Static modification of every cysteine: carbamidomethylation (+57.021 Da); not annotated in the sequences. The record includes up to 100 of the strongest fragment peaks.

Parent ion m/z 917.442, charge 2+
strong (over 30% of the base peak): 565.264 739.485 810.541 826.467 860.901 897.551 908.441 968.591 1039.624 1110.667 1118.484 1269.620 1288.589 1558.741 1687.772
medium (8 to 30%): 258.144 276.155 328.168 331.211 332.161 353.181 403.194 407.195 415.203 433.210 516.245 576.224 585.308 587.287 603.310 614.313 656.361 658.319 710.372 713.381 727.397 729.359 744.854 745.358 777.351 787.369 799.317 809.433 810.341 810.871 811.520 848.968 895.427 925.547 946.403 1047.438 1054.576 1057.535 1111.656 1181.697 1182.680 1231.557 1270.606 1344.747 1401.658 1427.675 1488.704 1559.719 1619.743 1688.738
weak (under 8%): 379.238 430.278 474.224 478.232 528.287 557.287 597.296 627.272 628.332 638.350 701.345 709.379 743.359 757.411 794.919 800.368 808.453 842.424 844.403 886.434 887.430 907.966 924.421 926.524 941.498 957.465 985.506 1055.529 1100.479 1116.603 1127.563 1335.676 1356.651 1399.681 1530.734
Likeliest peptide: ITMSLGIATFPDSAMEK, carrying a sodium ion in place of a proton (+21.982 Da) at an undetermined site
Match probability: 0.90
Protein match: diguanylate cyclase (HNV28_36875, A0A7Y4IR32)
Fragment annotation: 258.144 (y2-18), 276.155 (y2), 328.168 (b3-18), 332.161 (internal MSL), 407.195 (y3), 415.203 (b4-18), 433.210 (b4), 478.232 (y4), 528.287 (b5-18), 565.264 (y5), 585.308 (b6-18), 603.310 (b6), 701.345 (y13^2), 744.854 (y14^2), 745.358 (y14^2 isotope), 799.317 (y7), 860.901 (y16^2), 908.441 (precursor-18^2), 946.403 (y8), 1047.438 (y9), 1100.479 (y10-18), 1118.484 (y10), 1231.557 (y11), 1269.620 (b12), 1288.589 (y12), 1356.651 (b13), 1399.681 (a14), 1401.658 (y13), 1427.675 (b14), 1488.704 (y14), 1530.734 (a15), 1558.741 (b15), 1619.743 (y15), 1687.772 (b16)

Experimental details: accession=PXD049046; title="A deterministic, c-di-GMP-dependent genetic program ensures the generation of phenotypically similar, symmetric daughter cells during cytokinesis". The sample material stems from Myxococcus xanthus. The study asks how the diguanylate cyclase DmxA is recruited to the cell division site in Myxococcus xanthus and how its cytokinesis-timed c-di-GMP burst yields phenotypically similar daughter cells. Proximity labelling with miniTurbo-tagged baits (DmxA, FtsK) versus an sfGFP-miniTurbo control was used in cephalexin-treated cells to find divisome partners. The sample: material: cells; treatment: biotin 100 µM and cephalexin 35 µg/ml; time: 4 h; medium: 1% CTT liquid medium; extract: streptavidin enrichment of biotinylated proteins, on-bead tryptic digest. The sample was digested using trypsin. Mass spectrometer: Orbitrap Exploris 480. Fragmentation method: HCD.